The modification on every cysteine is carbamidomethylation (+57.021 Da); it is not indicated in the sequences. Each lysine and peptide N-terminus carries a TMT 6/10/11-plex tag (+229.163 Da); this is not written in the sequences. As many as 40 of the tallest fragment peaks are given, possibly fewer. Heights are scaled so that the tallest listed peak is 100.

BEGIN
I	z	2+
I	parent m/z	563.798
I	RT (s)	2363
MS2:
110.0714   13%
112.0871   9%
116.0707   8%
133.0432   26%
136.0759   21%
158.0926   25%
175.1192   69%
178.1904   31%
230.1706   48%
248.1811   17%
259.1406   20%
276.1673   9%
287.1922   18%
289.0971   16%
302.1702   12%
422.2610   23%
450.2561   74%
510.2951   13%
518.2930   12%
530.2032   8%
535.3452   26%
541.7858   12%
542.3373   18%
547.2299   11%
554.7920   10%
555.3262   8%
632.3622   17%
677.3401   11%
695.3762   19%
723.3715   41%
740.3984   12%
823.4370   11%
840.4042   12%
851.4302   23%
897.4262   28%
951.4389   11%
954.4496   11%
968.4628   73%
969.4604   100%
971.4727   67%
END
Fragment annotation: y1 (175.12); y2 (276.17); y5 (677.34); y6 (840.40); b1 (287.19); b2 (450.26); b4 (723.37); b5 (851.43); y1-NH3 (158.09); y2-NH3 (259.14); y4-NH3 (547.23); a2 (422.26); a3 (535.35); a4 (695.38); a5 (823.44); parent-H2O++ (554.79); imm(R-NH3) (112.09); imm(C(cam)) (133.04); imm(Y) (136.08); tag ion (230.17)
Sequence: GYICQTR (0.98)
Modified residues: only the fixed ones
Molecular formula: C45[13C]4H80N13[15N]O14S
Bonds covered: 5 of 6
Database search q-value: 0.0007
Stretches of unproven order: I3-C4

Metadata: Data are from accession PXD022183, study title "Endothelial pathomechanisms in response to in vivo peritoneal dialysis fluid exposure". Sample species: Homo sapiens. Proteolytic enzyme: trypsin. Fragmentation was carried out by HCD, with Q Exactive as the instrument.